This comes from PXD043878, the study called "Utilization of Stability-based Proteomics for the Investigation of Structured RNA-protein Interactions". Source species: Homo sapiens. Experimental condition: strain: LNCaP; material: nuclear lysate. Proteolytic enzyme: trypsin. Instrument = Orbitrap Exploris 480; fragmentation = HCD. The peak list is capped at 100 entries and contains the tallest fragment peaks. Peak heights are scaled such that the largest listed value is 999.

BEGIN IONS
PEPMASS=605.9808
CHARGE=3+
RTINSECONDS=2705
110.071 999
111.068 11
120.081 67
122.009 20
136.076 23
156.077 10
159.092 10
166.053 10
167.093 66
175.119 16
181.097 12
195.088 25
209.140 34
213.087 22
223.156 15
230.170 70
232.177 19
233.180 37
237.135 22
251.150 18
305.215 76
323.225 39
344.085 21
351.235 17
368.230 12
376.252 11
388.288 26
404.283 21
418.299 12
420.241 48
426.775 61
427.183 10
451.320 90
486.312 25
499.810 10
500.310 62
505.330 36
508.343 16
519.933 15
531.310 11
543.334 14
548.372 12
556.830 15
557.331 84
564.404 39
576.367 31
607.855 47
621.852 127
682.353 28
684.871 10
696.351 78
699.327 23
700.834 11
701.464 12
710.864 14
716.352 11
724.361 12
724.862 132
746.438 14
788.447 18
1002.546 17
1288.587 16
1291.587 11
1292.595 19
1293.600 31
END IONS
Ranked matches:
1) [TMTpro]-DK[TMTpro]FNEC[Methylthio]GHVL (prob. 99%)
PTMs: a TMTpro tag on the N-terminus, a TMTpro tag on K2 and methylthio (MMTS) blocking on C6 | Elemental formula: C67[13C]14H128N16[15N]4O22S2 | Precursor error: -5.4 ppm | Matched intensity: 65% | Bond coverage: 7 of 9 | Protein match: Heterogeneous nuclear ribonucleoprotein M (HNRNPM, P52272) | Position in protein: 671-680 | Protein's organism: Homo sapiens | Measured neutral mass: 1814.921 Da
Identified fragments: 110.071 (imm H), 724.862 (b7^2), 621.852 (b5^2), 557.331 (b4^2), 696.351 (b6^2), 305.215 (cleaved tag), 120.081 (imm F), 167.093 (internal-GH-CO), 500.310 (b3^2), 426.775 (b2^2), 420.241 (b1), 209.140 (internal-HV-CO), 195.088 (internal-GH), 237.135 (internal-HV), 344.085 (internal-C[Methylthio]GH), 368.230 (y3), 716.352 (b7-NH3^2)